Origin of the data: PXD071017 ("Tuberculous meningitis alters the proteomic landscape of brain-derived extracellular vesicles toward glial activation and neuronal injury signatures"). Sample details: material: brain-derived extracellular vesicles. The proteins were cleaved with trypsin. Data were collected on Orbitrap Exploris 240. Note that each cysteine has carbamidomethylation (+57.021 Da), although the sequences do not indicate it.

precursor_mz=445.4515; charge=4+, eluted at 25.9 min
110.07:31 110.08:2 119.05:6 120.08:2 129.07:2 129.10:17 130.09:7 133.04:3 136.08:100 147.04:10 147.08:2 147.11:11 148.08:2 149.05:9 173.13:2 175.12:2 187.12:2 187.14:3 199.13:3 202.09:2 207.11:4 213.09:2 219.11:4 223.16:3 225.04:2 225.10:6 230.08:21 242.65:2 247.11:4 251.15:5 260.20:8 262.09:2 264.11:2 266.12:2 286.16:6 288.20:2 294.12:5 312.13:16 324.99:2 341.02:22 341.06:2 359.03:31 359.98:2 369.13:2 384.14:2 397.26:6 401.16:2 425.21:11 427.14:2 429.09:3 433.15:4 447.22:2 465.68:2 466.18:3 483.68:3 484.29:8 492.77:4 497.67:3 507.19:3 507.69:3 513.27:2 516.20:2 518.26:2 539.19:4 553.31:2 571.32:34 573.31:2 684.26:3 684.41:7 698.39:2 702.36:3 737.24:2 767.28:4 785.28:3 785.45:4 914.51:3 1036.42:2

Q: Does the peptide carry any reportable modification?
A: Yes, record oxidation on M2.

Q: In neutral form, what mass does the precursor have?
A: With 1.00728 as the proton mass, (m/z − 1.00728) × 4 = 1777.777 Da.

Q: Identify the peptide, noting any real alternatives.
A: {"YM[Oxidation]CEHQETISSHLK": 0.99}

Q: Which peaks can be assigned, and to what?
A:
- imm. H, 110.07
- y1-18, 129.10
- y1-17, 130.09
- imm. C(cam), 133.04
- imm. Y, 136.08
- y1, 147.11
- y3^2+, 199.13
- int HL-28, 223.16
- int SH, 225.10
- y4^2+, 242.65
- b2-64, 247.11
- int HL, 251.15
- y2, 260.20
- y5^2+, 286.16
- int SSH-18, 294.12
- int SSH, 312.13
- b5^2+, 369.13
- y3, 397.26
- int ISSH, 425.21
- int CEH, 427.14
- b6^2+, 433.15
- y4, 484.29
- b7^2+, 497.67
- y9-17^2+, 513.27
- b8-18^2+, 539.19
- y5-18, 553.31
- y5, 571.32
- y6, 684.41
- b5, 737.24
- y7, 785.45
- y8, 914.51

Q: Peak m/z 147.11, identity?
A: m/z 147.11 is labelled y1, which refers to the last residue (K), charge 1+.

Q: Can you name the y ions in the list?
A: y1, y2, y3, y4, y5, y6, y7 and y8.